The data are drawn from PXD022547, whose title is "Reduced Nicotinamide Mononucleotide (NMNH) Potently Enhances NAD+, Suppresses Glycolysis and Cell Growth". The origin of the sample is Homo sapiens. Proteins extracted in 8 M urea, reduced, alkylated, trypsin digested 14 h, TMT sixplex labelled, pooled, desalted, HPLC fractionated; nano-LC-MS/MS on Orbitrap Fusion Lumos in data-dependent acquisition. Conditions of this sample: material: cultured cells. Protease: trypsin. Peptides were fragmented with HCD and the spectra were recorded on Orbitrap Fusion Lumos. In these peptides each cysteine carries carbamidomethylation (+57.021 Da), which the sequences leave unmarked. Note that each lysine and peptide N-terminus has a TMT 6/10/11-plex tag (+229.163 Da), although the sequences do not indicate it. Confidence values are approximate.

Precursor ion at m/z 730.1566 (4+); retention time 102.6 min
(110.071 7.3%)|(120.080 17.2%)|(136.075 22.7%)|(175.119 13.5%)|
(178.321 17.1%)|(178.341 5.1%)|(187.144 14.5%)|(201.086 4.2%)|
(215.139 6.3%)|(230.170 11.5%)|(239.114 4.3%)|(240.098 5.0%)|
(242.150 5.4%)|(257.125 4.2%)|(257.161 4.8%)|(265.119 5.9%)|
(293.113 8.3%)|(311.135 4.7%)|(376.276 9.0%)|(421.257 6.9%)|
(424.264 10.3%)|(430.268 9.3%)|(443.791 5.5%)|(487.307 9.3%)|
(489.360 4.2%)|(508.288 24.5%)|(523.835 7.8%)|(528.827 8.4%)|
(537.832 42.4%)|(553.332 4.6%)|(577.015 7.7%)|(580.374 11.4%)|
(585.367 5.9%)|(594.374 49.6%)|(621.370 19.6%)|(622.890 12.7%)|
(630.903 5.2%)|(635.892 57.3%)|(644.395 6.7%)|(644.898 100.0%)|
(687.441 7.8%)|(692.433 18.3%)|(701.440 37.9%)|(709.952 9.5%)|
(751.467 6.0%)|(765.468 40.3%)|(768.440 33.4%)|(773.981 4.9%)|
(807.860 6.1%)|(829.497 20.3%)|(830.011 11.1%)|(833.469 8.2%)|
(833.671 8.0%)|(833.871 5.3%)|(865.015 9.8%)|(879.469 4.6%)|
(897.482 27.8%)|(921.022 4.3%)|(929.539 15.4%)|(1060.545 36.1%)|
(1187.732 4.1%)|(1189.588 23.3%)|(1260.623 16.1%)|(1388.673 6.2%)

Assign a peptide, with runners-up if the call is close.
#1 AVKESTITLQQAEYEFLSFVR (0.99)

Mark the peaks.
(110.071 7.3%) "none"|(120.080 17.2%) "imm(F)"|(136.075 22.7%) "imm(Y)"|(175.119 13.5%) "y1"|
(178.321 17.1%) "none"|(178.341 5.1%) "none"|(187.144 14.5%) "internal TI-CO"|(201.086 4.2%) "internal AE"|
(215.139 6.3%) "internal TI"|(230.170 11.5%) "cleaved tag"|(239.114 4.3%) "none"|(240.098 5.0%) "none"|
(242.150 5.4%) "internal LQ"|(257.125 4.2%) "internal QQ"|(257.161 4.8%) "y2-NH3"|(265.119 5.9%) "internal EY-CO"|
(293.113 8.3%) "internal EY"|(311.135 4.7%) "none"|(376.276 9.0%) "none"|(421.257 6.9%) "y3"|
(424.264 10.3%) "none"|(430.268 9.3%) "none"|(443.791 5.5%) "b4++"|(487.307 9.3%) "b5++"|
(489.360 4.2%) "none"|(508.288 24.5%) "y4"|(523.835 7.8%) "none"|(528.827 8.4%) "b6-H2O++"|
(537.832 42.4%) "b6++"|(553.332 4.6%) "none"|(577.015 7.7%) "none"|(580.374 11.4%) "none"|
(585.367 5.9%) "b7-H2O++"|(594.374 49.6%) "b7++"|(621.370 19.6%) "y5"|(622.890 12.7%) "none"|
(630.903 5.2%) "none"|(635.892 57.3%) "b8-H2O++"|(644.395 6.7%) "none"|(644.898 100.0%) "b8++"|
(687.441 7.8%) "none"|(692.433 18.3%) "b9-H2O++"|(701.440 37.9%) "b9++"|(709.952 9.5%) "none"|
(751.467 6.0%) "none"|(765.468 40.3%) "b10++"|(768.440 33.4%) "y6"|(773.981 4.9%) "none"|
(807.860 6.1%) "none"|(829.497 20.3%) "b11++"|(830.011 11.1%) "none"|(833.469 8.2%) "none"|
(833.671 8.0%) "none"|(833.871 5.3%) "none"|(865.015 9.8%) "b12++"|(879.469 4.6%) "y7-H2O"|
(897.482 27.8%) "y7"|(921.022 4.3%) "b13-NH3++"|(929.539 15.4%) "b13++"|(1060.545 36.1%) "y8"|
(1187.732 4.1%) "b7"|(1189.588 23.3%) "y9"|(1260.623 16.1%) "y10"|(1388.673 6.2%) "y11"

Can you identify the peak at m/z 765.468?
For m/z 765.468, the assignment is b10++: the first 10 residues (AVKESTITLQ), charge 2+.

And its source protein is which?
Oligoribonuclease, mitochondrial (REXO2, Q9Y3B8), residues 109 to 129.

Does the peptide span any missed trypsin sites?
The missed-cleavage count is 1, with no cut after K3.

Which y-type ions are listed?
y1, y3, y4, y5, y6, y7, y8, y9, y10 and y11.